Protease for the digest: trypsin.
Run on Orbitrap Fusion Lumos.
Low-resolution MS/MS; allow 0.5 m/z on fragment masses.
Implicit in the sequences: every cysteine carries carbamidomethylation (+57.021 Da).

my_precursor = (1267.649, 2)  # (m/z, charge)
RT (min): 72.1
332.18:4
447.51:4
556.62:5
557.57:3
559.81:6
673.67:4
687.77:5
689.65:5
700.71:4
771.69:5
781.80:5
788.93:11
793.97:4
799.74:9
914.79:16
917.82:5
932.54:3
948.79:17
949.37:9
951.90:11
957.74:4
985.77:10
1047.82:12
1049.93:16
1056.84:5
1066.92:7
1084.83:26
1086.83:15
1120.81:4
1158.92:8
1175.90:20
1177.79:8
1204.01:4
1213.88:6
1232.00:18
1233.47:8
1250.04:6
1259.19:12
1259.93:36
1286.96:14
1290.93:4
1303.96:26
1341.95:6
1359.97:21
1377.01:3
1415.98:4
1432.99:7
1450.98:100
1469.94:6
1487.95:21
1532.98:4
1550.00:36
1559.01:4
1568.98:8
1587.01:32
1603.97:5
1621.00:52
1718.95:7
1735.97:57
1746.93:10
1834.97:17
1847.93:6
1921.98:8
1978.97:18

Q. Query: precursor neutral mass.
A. 2533.283 Da. Working: subtract the proton mass 1.00728 from the m/z, then multiply by 2.

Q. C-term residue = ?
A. Lysine (K)

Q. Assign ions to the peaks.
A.
- y5, 559.81
- y6, 687.77
- y7, 788.93
- y8, 948.79
- y9, 1047.82
- y10, 1175.90
- y11, 1303.96
- y12, 1450.98
- y13, 1550.00
- y14, 1621.00
- y15, 1735.97
- y16, 1834.97
- y18, 1978.97
- b5, 556.62
- b7, 700.71
- b8, 799.74
- b9, 914.79
- b10, 985.77
- b11, 1084.83
- b12, 1232.00
- b13, 1359.97
- b14, 1487.95
- b15, 1587.01
- b16, 1746.93
- y10-NH3, 1158.92
- y11-NH3, 1286.96
- y12-H2O, 1432.99
- y13-NH3, 1532.98
- y14-NH3, 1603.97
- b8-H2O, 781.80
- b11-H2O, 1066.92
- b12-H2O, 1213.88
- b13-H2O, 1341.95
- b14-H2O, 1469.94
- b15-H2O, 1568.98
- a10, 957.74
- a11, 1056.84
- a15, 1559.01

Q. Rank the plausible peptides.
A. KINAEGSVDAVFQQVCTQLDALK (very high)

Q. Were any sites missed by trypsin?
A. 1, after K1.